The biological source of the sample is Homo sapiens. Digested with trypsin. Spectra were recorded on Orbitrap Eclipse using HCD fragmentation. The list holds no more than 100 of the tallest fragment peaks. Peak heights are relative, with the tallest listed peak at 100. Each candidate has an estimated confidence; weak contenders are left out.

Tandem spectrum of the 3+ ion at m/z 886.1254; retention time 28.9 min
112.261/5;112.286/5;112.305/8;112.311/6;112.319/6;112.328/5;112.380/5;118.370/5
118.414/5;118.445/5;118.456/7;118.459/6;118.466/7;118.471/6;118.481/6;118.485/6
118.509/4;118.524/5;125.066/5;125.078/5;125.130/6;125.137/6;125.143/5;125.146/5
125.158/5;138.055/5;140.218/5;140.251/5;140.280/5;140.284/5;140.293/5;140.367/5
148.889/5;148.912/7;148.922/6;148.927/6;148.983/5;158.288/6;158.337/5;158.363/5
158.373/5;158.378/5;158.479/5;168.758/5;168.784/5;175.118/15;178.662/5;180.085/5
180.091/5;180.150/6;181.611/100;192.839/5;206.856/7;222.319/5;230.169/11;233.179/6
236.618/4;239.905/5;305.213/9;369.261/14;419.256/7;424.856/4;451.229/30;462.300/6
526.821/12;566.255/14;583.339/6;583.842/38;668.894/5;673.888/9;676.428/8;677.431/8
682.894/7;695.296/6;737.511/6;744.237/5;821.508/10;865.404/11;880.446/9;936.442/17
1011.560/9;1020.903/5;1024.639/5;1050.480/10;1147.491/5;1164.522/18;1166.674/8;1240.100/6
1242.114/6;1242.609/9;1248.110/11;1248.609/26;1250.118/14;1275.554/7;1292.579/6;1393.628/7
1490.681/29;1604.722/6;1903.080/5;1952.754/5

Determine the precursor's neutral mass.
By the relation M = (m/z − 1.00728) × 3, M is 2655.354 Da.

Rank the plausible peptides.
[TMTpro]-K[TMTpro]WENPTQNNAGLEDFER
Reliability: very high
Lower-ranked matches: none in contention

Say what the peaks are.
[(175.118, "y1"), (451.229, "y3"), (566.255, "y4"), (695.296, "y5"), (865.404, "y7"), (936.442, "y8"), (1050.480, "y9"), (1164.522, "y10"), (1292.579, "y11"), (1393.628, "y12"), (1490.681, "y13"), (1604.722, "y14"), (737.511, "b1"), (369.261, "b1 2+"), (462.300, "b2 2+"), (526.821, "b3 2+"), (1166.674, "b4"), (583.842, "b4 2+"), (682.894, "b6 2+"), (1147.491, "y10-NH3"), (1275.554, "y11-NH3"), (673.888, "b6-H2O 2+"), (1024.639, "a3"), (880.446, "prec-NH3 3+"), (305.213, "intact tag")]